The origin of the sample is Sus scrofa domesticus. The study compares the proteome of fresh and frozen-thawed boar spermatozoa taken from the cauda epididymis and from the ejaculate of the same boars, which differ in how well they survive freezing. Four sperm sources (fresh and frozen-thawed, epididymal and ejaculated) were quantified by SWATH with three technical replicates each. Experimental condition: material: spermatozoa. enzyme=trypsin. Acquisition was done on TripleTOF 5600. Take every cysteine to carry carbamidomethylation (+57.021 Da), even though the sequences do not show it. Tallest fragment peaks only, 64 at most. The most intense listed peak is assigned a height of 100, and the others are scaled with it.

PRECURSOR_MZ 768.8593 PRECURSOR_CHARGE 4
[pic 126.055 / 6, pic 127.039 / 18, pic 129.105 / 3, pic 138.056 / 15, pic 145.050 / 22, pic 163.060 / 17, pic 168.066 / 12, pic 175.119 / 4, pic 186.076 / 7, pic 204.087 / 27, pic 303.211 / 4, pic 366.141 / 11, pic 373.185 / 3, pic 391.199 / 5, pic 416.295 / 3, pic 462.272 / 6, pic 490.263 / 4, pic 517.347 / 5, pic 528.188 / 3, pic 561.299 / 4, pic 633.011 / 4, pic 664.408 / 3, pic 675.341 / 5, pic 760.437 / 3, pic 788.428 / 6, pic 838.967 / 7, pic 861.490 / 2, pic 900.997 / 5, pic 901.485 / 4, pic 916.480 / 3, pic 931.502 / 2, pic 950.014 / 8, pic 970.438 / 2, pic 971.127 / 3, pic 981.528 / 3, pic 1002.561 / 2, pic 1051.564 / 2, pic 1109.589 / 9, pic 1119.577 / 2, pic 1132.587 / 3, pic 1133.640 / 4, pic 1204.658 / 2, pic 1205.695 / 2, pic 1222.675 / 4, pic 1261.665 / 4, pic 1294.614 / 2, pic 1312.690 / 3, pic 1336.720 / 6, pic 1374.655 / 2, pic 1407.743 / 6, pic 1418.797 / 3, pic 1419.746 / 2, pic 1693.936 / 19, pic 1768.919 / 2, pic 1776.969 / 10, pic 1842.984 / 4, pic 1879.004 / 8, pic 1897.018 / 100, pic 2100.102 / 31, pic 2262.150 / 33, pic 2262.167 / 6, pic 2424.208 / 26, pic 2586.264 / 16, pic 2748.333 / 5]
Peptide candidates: {"KFDVANIQN[Glycan:HexNAc2Hex6]FTLKR": "90%"}
Mods: an N-glycan of composition HexNAc2Hex6 on N9; Molecular formula: C129H210N24O61; Theoretical neutral mass: 3071.4068 Da; Backbone bonds with an ion: 12 of 13; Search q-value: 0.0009; Stretches of unproven order: K1-F2
Peaks accounted for:
138.056,ox HexNAc fragment
168.066,ox HexNAc-2H2O
175.119,y(1)
186.076,ox HexNAc-H2O
204.087,ox HexNAc
303.211,y(2)
366.141,ox HexHexNAc
373.185,b(3)-H2O
391.199,b(3)
416.295,y(3)
490.263,b(4)
517.347,y(4)
528.188,ox Hex2HexNAc
561.299,b(5)
633.011,Y1+++
664.408,y(5)
675.341,b(6)
760.437,y(6)-H2O
788.428,b(7)
916.480,b(8)
1002.561,y(8)-NH3
1133.640,y(9)
1204.658,y(10)
1418.797,y(12)
1693.936,Y0
1897.018,Y1
2100.102,Y2
2262.150,Y3
2424.208,Y4
2586.264,Y5